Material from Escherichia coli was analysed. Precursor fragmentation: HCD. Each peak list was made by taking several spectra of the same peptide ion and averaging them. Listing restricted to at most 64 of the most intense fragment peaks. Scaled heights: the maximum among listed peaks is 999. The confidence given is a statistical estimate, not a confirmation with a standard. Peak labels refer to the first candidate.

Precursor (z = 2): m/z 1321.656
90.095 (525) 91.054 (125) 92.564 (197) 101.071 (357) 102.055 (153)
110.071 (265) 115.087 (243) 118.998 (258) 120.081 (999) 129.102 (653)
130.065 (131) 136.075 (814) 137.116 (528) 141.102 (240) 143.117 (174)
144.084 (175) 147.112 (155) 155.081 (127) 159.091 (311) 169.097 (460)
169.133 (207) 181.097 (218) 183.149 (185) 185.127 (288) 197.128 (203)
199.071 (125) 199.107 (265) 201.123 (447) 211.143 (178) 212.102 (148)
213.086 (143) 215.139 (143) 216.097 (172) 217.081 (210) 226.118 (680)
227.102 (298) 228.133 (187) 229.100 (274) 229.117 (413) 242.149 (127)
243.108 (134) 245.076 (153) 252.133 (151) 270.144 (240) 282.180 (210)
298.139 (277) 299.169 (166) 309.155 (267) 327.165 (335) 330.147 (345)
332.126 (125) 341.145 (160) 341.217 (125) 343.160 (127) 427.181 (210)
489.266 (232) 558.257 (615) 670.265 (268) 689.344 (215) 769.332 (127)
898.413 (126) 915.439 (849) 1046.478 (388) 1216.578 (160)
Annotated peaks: 147.112 y1 +K, 489.266 y4 +NEV, 689.344 y6 +AE, 915.439 y8 +PE, 1046.478 y9 +M, 1216.578 y11 +AV, 229.117 b2 +DL, 129.102 y1-H2O, 898.413 y8-NH3, 201.123 a2, 101.071 immonium Q, 102.055 immonium E
Interpretation: DLLCDPQTSGGLLLAVMPEAENEVK (strong)
Modified residues: none
Share of listed intensity explained: 23%
Bonds covered: 7 of 24
From protein: Selenide, water dikinase (selD, P16456)
Organism: Escherichia coli